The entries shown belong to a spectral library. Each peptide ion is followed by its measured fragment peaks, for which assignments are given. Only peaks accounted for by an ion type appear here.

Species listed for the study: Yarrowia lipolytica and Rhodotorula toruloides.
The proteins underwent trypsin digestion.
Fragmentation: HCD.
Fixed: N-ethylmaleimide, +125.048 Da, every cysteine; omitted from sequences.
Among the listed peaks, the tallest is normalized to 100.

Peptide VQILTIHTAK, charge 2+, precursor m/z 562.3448
> 110.071=4 immonium H
> 129.101=5 y1-H2O
> 130.086=3 y1-NH3
> 147.112=8 y1
> 200.138=5 a2
> 211.107=23 b2-NH3
> 228.134=91 b2
> 319.198=4 y3
> 341.218=18 b3
> 456.257=14 y4
> 465.283=3 internal LTIH
> 503.806=18 y9-H2O(2+)
> 504.300=17 y9-NH3(2+)
> 512.810=4 y9(2+)
> 569.340=10 y5
> 670.389=34 y6
> 765.465=4 y7-H2O
> 783.472=66 y7
> 878.539=9 y8-H2O
> 896.555=100 y8
> 1007.582=6 y9-NH3
P(correct): 0.99

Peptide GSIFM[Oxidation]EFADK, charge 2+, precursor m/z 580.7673
> 117.065=4 a2
> 120.080=13 immonium F
> 129.101=5 y1-H2O
> 130.086=4 y1-NH3
> 147.112=9 y1
> 173.127=6 internal SI-CO
> 201.123=3 internal SI
> 240.133=39 b3-H2O
> 258.143=7 b3
> 262.138=13 y2
> 333.176=13 y3
> 420.200=6 y7-CH4SO(2+)
> 424.153=5 internal FM[Oxidation]E
> 452.198=34 y7(2+)
> 480.244=14 y4
> 508.742=11 y8(2+)
> 571.766=9 precursor-H2O(2+)
> 591.275=6 y5-H2O
> 609.288=24 y5
> 692.326=13 y6-CH4SO
> 756.323=48 y6
> 839.394=35 y7-CH4SO
> 903.391=100 y7
> 952.477=3 y8-CH4SO
> 1016.479=12 y8
P(correct): 0.99

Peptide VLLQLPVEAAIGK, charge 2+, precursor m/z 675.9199
> 147.113=1 y1
> 169.133=1 internal PV-CO
> 185.165=21 a2
> 197.128=2 internal PV
> 199.180=1 internal LL-CO
> 204.134=6 y2
> 213.160=33 b2
> 214.156=3 internal LQ-CO
> 227.175=2 internal LL
> 242.150=25 internal LQ
> 317.219=3 y3
> 326.172=3 internal PVE
> 326.244=10 b3
> 355.234=16 internal LLQ
> 388.256=3 y4
> 392.732=3 y8(2+)
> 397.209=3 internal PVEA
> 426.309=2 a4
> 437.276=3 b4-NH3
> 449.273=3 y9(2+)
> 454.303=16 b4
> 459.294=3 y5
> 468.246=8 internal PVEAA
> 468.319=7 internal LLQL
> 504.298=3 y10-H2O(2+)
> 513.304=2 y10(2+)
> 539.392=5 a5
> 550.360=2 b5-NH3
> 561.335=1 y11-NH3(2+)
> 567.387=10 b5
> 569.846=5 y11(2+)
> 581.330=7 internal PVEAAI
> 588.336=3 y6
> 626.383=1 y12(2+)
> 687.406=2 y7
> 766.445=1 y8-H2O
> 784.456=100 y8
> 897.540=39 y9
> 1007.581=1 y10-H2O
> 1008.572=8 y10-NH3
> 1025.598=24 y10
> 1034.623=2 b10
> 1138.680=21 y11
P(correct): 0.99

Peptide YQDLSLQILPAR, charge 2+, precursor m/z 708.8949
> 136.075=45 immonium Y
> 175.119=6 y1
> 201.123=2 internal LS
> 229.118=2 internal DL
> 244.092=6 internal QD
> 246.155=2 y2
> 264.135=2 a2
> 275.103=11 b2-NH3
> 292.129=32 b2
> 316.149=2 internal DLS
> 326.182=4 y3-NH3
> 329.184=2 internal SLQ
> 343.209=60 y3
> 357.177=3 internal QDL
> 390.129=5 b3-NH3
> 407.156=37 b3
> 442.265=2 internal LSLQ
> 456.293=30 y4
> 492.246=6 a4
> 503.214=2 b4-NH3
> 520.241=6 b4
> 569.378=21 y5
> 589.261=5 b5-H2O
> 607.273=4 b5
> 618.359=6 y11-H2O(2+)
> 680.410=2 y6-NH3
> 692.360=2 a6
> 697.436=33 y6
> 699.889=2 precursor-H2O(2+)
> 700.382=5 precursor-NH3(2+)
> 702.349=3 b6-H2O
> 720.356=3 b6
> 810.520=28 y7
> 830.401=2 b7-H2O
> 848.415=5 b7
> 879.539=2 y8-H2O
> 897.551=65 y8
> 943.487=2 b8-H2O
> 961.498=7 b8
> 1010.635=24 y9
> 1074.579=3 b9
> 1107.649=2 y10-H2O
> 1108.639=3 y10-NH3
> 1125.661=100 y10
> 1236.693=5 y11-NH3
> 1253.720=2 y11
P(correct): 0.99